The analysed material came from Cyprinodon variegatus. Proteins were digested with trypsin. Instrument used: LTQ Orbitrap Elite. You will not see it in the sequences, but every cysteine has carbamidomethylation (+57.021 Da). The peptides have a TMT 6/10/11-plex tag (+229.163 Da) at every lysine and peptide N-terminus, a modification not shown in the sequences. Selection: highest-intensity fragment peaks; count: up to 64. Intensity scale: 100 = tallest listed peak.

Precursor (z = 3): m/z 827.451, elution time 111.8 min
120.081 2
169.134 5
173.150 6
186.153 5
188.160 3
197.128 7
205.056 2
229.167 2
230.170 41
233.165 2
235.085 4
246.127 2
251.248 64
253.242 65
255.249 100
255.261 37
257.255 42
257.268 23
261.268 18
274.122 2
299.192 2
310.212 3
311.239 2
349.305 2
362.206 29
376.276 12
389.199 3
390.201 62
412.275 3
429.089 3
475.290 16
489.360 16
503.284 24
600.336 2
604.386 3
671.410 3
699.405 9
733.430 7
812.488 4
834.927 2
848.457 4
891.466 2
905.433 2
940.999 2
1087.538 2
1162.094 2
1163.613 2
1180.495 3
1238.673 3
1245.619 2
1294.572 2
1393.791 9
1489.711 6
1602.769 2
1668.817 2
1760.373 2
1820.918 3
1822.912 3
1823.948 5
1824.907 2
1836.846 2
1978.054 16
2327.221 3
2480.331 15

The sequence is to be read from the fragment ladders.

Neutral mass 2479.331 Da (precursor m/z 827.451, 3+).

Reading the y ions from the C-terminus, with water plus a proton (19.018) as the start:
y1 376.276: +357.258 = K(+229.16)
y2 489.360: +113.084 = L/I
y3 604.386: +115.026 = D
y4 733.430: +129.044 = E
y5 848.457: +115.027 = D
y 1393.791: +545.334 = a stretch of undetermined residues
y 1978.054: +584.263 = a stretch of undetermined residues
Final y -> MH+: 502.28 = a gap (could be C(+57.02) + L/I, or S + W, after taking off the terminal +229.16, in either order)

With a proton (1.007) as the starting point, the b ladder from the N-terminus reads:
b1 390.201: +389.194 = C(+57.02) with the terminal +229.16
b2 503.284: +113.083 = L/I
b3 600.336: +97.052 = P
b4 699.405: +99.069 = V
b5 812.488: +113.083 = L/I
b7 1087.538: +275.050 = a gap (could be C(+57.02) + D, in either order)

From these steps alone: CLPVL[275.050 Da][545.334 Da]DEDLK. Read L as L or I.

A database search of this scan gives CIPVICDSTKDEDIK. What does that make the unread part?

275.050 = C[Carbamidomethyl]D (calculated 275.058)
545.334 = STK[TMT6plex] (calculated 545.338)
Calculated mass 2479.327 Da; observed 2479.331 Da.

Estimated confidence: 0.99
Fragment assignments: y1 376.276, y2 489.360, y3 604.386, y4 733.430, y5 848.457, y8 1393.791, y10^2+ 834.927, y11^2+ 891.466, y12^2+ 940.999, y13 1978.054, b1 390.201, b2 503.284, b3 600.336, b4 699.405, b5 812.488, b7 1087.538, a1 362.206, a2 475.290, a4 671.410, prec 2480.331, internal IPV 310.212, cleaved tag 230.170